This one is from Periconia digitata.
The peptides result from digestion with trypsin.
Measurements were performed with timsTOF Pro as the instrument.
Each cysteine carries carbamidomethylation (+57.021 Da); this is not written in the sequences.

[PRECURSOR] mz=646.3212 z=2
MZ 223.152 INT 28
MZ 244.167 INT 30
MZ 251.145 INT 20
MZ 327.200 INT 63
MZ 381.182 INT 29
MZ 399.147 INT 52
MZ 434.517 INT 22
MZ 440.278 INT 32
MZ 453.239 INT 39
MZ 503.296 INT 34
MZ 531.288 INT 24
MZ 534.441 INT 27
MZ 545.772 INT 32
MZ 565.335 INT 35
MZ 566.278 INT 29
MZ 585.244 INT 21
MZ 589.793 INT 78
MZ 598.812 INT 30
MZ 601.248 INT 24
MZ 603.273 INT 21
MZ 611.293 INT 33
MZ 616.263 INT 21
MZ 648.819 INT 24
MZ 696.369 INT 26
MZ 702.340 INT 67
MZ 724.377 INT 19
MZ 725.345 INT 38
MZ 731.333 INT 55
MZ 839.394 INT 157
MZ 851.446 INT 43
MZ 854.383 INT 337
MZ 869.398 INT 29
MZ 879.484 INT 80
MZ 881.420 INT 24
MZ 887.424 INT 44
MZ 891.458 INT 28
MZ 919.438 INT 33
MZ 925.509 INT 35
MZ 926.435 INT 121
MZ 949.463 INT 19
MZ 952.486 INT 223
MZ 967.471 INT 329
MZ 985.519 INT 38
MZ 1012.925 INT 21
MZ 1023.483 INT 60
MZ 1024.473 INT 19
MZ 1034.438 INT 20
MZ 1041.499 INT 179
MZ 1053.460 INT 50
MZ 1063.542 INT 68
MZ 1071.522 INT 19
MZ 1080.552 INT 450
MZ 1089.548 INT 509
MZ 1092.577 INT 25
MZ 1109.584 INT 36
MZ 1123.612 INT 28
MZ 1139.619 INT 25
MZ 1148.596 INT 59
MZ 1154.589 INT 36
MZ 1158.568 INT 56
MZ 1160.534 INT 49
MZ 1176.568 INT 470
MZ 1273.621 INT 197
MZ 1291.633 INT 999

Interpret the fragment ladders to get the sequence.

The precursor ion at m/z 646.3212 carries charge 2+, so its neutral mass is 1290.628 Da.

Reading the y ions from the C-terminus, with water plus a proton (19.018) as the start:
y ion 453.239: +434.221 = a gap of unknown composition
y ion 731.333: +278.094 = a gap that may be D + Y, or F + M, or M + M(+15.99) (this step gives no order)
y ion 887.424: +156.091 = a gap that may be R, or G + V (this step gives no order)
y ion 1041.499: +154.075 = a gap that may be G + P (this step gives no order)
y ion 1154.589: +113.090 = L/I
MH+ minus the last y ion: 137.05 = H

With a proton (1.007) as the starting point, the b ladder from the N-terminus reads:
b ion 724.377: +723.370 = a gap of unknown composition
b ion 839.394: +115.017 = D
b ion 952.486: +113.092 = L/I
b ion 1089.548: +137.062 = H
b ion 1176.568: +87.020 = S
Last b ion to whole peptide (MH+, less water): 97.06 = P

Given the precursor mass, the b ion at 724.377 and the y ion at 731.333 break bonds that are 163.07 apart: Y

Partial sequence: HL[154.075 Da][156.091 Da]YDLHSP. Mass does not tell L from I, so L stands for either.

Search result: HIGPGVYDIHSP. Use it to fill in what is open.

The gap of 154.075 is GP, calculated 154.074.
The gap of 156.091 is GV, calculated 156.090.
The whole peptide comes to 1290.636 Da, against 1290.628 measured.

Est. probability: 99%
Identified fragments: 453.239 (y4), 731.333 (y6), 887.424 (y8), 1041.499 (y10), 1154.589 (y11), 724.377 (b7), 839.394 (b8), 952.486 (b9), 1089.548 (b10), 1176.568 (b11), 1023.483 (y10-H2O), 1071.522 (b10-H2O), 1158.568 (b11-H2O), 223.152 (a2), 1291.633 (parent)